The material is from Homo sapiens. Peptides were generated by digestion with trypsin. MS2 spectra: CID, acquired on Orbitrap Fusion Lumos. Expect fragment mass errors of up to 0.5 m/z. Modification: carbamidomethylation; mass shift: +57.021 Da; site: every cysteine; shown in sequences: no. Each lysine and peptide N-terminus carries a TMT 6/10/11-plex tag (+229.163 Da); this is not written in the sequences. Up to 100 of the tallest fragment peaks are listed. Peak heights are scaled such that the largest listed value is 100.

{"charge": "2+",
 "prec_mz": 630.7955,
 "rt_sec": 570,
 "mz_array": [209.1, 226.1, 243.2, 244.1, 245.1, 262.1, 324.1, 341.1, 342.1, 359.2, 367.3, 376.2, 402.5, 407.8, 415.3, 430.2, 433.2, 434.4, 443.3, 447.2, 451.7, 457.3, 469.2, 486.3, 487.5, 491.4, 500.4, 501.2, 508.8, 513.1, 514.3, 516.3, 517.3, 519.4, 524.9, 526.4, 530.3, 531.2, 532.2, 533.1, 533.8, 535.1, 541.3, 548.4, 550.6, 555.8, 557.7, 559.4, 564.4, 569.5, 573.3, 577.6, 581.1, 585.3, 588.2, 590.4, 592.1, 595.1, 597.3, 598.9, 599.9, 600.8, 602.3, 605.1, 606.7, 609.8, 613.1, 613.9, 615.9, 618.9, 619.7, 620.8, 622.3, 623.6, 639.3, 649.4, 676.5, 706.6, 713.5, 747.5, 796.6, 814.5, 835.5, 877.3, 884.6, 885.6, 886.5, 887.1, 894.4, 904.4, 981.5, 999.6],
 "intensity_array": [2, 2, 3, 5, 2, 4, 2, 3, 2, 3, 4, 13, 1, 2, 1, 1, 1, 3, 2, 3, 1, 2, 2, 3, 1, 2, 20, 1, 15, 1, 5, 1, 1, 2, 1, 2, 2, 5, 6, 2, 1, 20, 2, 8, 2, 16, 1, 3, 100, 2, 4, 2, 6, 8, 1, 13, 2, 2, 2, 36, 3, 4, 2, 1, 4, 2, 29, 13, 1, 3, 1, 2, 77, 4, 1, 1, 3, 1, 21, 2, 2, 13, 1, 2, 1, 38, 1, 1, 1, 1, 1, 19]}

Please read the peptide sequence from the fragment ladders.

The precursor, m/z 630.7955 with charge state 2+, has neutral mass 1259.576 Da.

y series, C-terminal end first, starting from the mass of water plus a proton (19.018):
y2 262.1: +243.1 = perhaps D + Q, or E + N, or G + W, or R + S (order unknown)
y3 376.2: +114.1 = N
y4 447.2: +71.0 = A
y5 548.4: +101.2 = T
y6 676.5: +128.1 = Q
From the final y ion to the whole peptide (MH+): 584.1 = a gap, left open

The b ladder begins at 1.007 (a proton) and is read from the N-terminus:
b1 367.3: +366.3 = H with the terminal +229.16
b2 514.3: +147.0 = maybe F, or M(+15.99)
b3 585.3: +71.0 = A
b4 713.5: +128.2 = Q
b5 814.5: +101.0 = T
b6 885.6: +71.1 = A
b7 999.6: +114.0 = N
What is left from the last b ion to MH+ less water: 243.0 = perhaps D + Q, or E + N, or G + W, or R + S (order unknown)

What the steps support is H(147.0 Da)AQTAN(243.1 Da); they leave the rest open.

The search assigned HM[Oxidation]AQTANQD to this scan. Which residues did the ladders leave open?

147.0 = M[Oxidation] (calculated 147.035)
243.1 = QD (calculated 243.086)
Its calculated mass is 1259.577 Da, and the precursor gives 1259.576.

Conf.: secure
Fragment assignments: 262.1 y2 +QD; 376.2 y3 +N; 447.2 y4 +A; 548.4 y5 +T; 676.5 y6 +Q; 367.3 b1 +H; 514.3 b2 +M[Oxidation]; 585.3 b3 +A; 713.5 b4 +Q; 814.5 b5 +T; 885.6 b6 +A; 999.6 b7 +N; 500.4 b7^2; 564.4 b8^2 +Q; 359.2 y3-NH3; 531.2 y5-NH3; 877.3 y8-NH3; 796.6 b5-H2O; 486.3 a2; 622.3 parent-H2O^2; 886.5 b6+i